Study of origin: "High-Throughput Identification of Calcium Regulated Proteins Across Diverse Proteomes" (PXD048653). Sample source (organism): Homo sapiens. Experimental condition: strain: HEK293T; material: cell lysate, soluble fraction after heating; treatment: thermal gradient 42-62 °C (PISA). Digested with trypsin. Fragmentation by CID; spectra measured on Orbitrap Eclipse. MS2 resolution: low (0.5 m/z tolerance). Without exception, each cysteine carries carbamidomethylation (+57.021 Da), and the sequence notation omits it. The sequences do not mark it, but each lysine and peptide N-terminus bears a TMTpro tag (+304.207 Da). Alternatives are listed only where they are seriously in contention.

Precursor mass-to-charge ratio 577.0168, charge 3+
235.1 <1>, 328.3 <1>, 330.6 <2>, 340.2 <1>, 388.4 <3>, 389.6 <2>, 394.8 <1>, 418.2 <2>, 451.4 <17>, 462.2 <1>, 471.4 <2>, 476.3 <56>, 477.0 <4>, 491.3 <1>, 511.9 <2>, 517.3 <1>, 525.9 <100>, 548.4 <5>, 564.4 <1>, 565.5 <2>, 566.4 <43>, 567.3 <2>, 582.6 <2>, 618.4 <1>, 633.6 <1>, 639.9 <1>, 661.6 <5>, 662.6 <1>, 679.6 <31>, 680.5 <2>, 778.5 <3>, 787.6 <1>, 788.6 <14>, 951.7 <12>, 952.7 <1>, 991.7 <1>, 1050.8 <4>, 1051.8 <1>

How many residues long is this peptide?
Residues: 9.

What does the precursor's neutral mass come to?
Mass (neutral) 1728.029 Da, computed as (m/z − 1.00728) × 3.

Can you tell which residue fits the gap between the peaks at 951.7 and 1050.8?
The step is 99.1; valine (V) has residue mass 99.1 and matches it.

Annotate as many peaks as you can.
451.4 (y1), 476.3 (b5(2+)), 525.9 (b6(2+)), 548.4 (y2-H2O), 566.4 (y2), 567.3 (y2 iso1), 661.6 (y3-H2O), 662.6 (y3-H2O iso1), 679.6 (y3), 680.5 (y3 iso1), 778.5 (y4), 788.6 (b4), 951.7 (b5), 952.7 (b5 iso1), 1050.8 (b6), 1051.8 (b6 iso1)

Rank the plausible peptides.
LELQYVLDK, 0.99

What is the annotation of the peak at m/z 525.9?
The ion observed at m/z 525.9 is b6(2+). It represents the first 6 residues (LELQYV), charge 2+.

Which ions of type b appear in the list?
b4, b5 and b6.